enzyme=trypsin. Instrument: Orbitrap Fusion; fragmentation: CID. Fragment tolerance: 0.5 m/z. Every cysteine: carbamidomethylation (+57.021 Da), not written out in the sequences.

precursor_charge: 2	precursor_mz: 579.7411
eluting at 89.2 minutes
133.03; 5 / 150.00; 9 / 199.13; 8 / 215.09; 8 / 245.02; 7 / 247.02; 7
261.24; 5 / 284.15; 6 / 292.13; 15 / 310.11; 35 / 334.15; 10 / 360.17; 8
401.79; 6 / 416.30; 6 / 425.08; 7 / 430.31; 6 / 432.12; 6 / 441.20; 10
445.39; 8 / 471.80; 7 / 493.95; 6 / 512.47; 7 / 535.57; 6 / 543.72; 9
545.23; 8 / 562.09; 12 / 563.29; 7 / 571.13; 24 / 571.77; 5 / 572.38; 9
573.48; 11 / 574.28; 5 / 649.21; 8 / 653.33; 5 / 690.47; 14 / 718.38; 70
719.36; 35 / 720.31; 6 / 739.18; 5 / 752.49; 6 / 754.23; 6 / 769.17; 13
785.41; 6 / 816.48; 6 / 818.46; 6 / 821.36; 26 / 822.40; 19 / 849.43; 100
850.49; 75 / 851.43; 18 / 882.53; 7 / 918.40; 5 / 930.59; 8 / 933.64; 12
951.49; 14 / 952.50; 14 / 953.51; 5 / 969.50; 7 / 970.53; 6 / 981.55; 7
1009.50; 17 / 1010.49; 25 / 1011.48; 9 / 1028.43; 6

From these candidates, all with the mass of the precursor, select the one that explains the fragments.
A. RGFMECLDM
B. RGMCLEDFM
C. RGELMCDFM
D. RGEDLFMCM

Final answer: D, RGEDLFMCM.

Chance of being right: 98%
Explained peaks: y1-NH3 (133.03), y1 (150.00), y2-H2O (292.13), y2 (310.11), y3 (441.20), b6 (718.38), b6 isotope (719.36), y6 (816.48), b7 (849.43), b8 (1009.50)